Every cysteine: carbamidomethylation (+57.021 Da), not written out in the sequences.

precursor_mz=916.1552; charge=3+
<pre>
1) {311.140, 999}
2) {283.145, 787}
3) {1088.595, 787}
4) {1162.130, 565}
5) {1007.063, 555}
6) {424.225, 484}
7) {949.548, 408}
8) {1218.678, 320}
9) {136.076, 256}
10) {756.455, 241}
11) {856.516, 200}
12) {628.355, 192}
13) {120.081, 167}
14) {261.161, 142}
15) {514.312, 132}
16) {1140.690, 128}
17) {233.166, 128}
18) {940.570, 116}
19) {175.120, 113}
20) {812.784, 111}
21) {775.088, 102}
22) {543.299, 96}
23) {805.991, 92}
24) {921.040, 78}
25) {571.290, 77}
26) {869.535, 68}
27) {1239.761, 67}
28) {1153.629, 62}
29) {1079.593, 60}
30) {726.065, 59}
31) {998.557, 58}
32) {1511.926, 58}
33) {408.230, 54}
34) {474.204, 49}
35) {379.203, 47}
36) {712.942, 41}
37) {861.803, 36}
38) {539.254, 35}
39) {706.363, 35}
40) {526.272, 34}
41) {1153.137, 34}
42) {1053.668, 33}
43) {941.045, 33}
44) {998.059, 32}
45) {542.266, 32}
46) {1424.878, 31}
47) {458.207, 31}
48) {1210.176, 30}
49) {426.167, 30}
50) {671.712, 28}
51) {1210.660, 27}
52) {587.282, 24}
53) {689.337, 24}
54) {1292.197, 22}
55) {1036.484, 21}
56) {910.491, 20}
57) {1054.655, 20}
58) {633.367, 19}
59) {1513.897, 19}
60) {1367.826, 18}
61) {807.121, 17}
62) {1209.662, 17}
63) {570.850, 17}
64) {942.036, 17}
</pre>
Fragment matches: y1+ (175.120); y4+ (514.312); y5+ (628.355); y6+ (756.455); y7+ (869.535); y8+ (940.570); y10+ (1140.690); y10++ (570.850); y11+ (1239.761); y13+ (1424.878); y13++ (712.942); y15++ (805.991); y16++ (856.516); y17++ (921.040); y18++ (949.548); y19++ (1007.063); y20++ (1088.595); y21++ (1162.130); y21+++ (775.088); y22++ (1218.678); y22+++ (812.784); y23++ (1292.197); y23+++ (861.803); b2+ (311.140); b3+ (424.225); b4+ (571.290); y19-H2O++ (998.059); y19-NH3++ (998.557); y20-H2O++ (1079.593); y22-H2O++ (1209.662); a2+ (283.145); a4+ (543.299); prec-NH3+++ (910.491); internal FL-CO (233.166); internal FL (261.161); internal FLF (408.230); internal FYD (426.167); internal LFYD (539.254); immonium F (120.081); immonium Y (136.076)
Putative peptide: YFLFYDGETVSGKVSLALKNPNKR
Estimated confidence: 99%
Modifications: none
Molecular formula: C127H196N32O36
Organism: Homo sapiens
Order not fixed by the main ion series: V10-S11, G12-K13, S15-L16, P21-K23

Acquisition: The origin of the sample is Homo sapiens. The protease here was trypsin. Precursor fragmentation: HCD.